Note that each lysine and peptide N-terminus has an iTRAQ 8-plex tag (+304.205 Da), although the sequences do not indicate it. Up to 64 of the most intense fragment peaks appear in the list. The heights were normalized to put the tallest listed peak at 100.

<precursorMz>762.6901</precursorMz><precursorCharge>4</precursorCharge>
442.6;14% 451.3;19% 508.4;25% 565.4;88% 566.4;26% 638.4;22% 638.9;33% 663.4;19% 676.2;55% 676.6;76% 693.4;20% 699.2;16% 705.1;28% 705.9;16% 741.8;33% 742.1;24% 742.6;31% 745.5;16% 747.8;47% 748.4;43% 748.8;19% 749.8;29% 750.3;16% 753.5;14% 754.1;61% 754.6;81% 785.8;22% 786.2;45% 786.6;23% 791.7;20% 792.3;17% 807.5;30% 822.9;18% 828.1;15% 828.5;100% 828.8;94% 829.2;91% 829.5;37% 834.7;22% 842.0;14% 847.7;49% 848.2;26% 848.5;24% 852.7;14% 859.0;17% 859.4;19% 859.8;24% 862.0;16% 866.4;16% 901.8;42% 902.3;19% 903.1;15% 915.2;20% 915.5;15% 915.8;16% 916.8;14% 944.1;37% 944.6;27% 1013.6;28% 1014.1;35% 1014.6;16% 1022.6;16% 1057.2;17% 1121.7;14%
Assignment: ALPGHLKPFETLLSQNQGGK, probability 99%
PTMs: only the fixed ones
Precursor error: -12.5 ppm
Intensity explained: 23%
Cleavages seen: 8 of 19
Annotated peaks:
442.6;14% [unknown] 451.3;19% [y1] 508.4;25% [y2] 565.4;88% [y3] 566.4;26% [y3 iso1] 638.4;22% [unknown] 638.9;33% [unknown] 663.4;19% [b7++] 676.2;55% [unknown] 676.6;76% [unknown] 693.4;20% [y4] 699.2;16% [unknown] 705.1;28% [unknown] 705.9;16% [unknown] 741.8;33% [unknown] 742.1;24% [unknown] 742.6;31% [unknown] 745.5;16% [unknown] 747.8;47% [unknown] 748.4;43% [unknown] 748.8;19% [unknown] 749.8;29% [unknown] 750.3;16% [unknown] 753.5;14% [unknown] 754.1;61% [unknown] 754.6;81% [unknown] 785.8;22% [unknown] 786.2;45% [unknown] 786.6;23% [unknown] 791.7;20% [unknown] 792.3;17% [unknown] 807.5;30% [y5] 822.9;18% [unknown] 828.1;15% [unknown] 828.5;100% [unknown] 828.8;94% [b17+++] 829.2;91% [unknown] 829.5;37% [unknown] 834.7;22% [unknown] 842.0;14% [unknown] 847.7;49% [b18+++] 848.2;26% [unknown] 848.5;24% [unknown] 852.7;14% [unknown] 859.0;17% [unknown] 859.4;19% [unknown] 859.8;24% [unknown] 862.0;16% [y13++] 866.4;16% [unknown] 901.8;42% [unknown] 902.3;19% [unknown] 903.1;15% [unknown] 915.2;20% [unknown] 915.5;15% [unknown] 915.8;16% [unknown] 916.8;14% [unknown] 944.1;37% [unknown] 944.6;27% [unknown] 1013.6;28% [b13++] 1014.1;35% [unknown] 1014.6;16% [unknown] 1022.6;16% [y7] 1057.2;17% [b14++] 1121.7;14% [unknown]

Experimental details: The biological material was derived from Rattus norvegicus. Conditions of this sample: strain: Sprague Dawley; material: primary neonatal cardiomyocytes; treatment: anti-Flag immunoprecipitation; medium: DMEM/F12 with 10% fetal bovine serum; mixed conditions: 3 Flag-MEF2A transfected and 3 non-transfected control IPs. Digestion was done with trypsin. Instrument and fragmentation method: Orbitrap Fusion, CID. Fragment masses are of low resolution, good to about 0.5 m/z.